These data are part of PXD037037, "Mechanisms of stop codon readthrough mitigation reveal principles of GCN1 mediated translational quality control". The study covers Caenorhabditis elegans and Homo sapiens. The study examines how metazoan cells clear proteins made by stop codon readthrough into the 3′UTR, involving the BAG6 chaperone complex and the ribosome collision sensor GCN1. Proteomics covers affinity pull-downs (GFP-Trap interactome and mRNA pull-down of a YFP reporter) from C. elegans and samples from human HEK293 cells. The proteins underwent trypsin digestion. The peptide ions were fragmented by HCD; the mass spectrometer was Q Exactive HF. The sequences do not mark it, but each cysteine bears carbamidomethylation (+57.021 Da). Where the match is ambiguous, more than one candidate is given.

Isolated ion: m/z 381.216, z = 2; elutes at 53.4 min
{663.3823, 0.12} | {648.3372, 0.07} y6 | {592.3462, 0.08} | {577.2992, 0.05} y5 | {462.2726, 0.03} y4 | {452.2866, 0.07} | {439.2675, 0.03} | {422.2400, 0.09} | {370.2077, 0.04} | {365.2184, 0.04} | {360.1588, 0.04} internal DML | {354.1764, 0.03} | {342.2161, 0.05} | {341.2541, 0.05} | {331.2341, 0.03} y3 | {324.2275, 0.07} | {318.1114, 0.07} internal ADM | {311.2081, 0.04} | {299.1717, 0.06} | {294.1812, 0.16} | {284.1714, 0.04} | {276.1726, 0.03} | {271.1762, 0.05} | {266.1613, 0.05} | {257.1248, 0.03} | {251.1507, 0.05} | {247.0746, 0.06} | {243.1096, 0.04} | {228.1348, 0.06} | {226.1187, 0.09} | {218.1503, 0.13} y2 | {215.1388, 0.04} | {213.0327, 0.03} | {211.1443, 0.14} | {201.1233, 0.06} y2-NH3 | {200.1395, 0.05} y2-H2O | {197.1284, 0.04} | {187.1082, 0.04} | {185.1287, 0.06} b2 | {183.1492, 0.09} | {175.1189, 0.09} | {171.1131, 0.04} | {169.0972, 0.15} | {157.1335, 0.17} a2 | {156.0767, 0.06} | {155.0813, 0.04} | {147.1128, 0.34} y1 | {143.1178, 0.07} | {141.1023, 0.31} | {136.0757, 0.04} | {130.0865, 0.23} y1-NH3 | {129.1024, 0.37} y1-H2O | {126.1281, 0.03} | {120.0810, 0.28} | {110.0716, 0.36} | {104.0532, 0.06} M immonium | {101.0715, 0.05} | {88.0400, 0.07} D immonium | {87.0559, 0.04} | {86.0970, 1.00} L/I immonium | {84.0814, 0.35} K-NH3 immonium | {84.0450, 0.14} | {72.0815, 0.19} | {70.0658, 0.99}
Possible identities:
1) LADMLAK | high, 98%
Mods: none
Elemental formula: C33H60N8O10S
Monoisotopic mass: 760.4153 Da
Share of listed intensity explained: 40%
Order taken from the database: none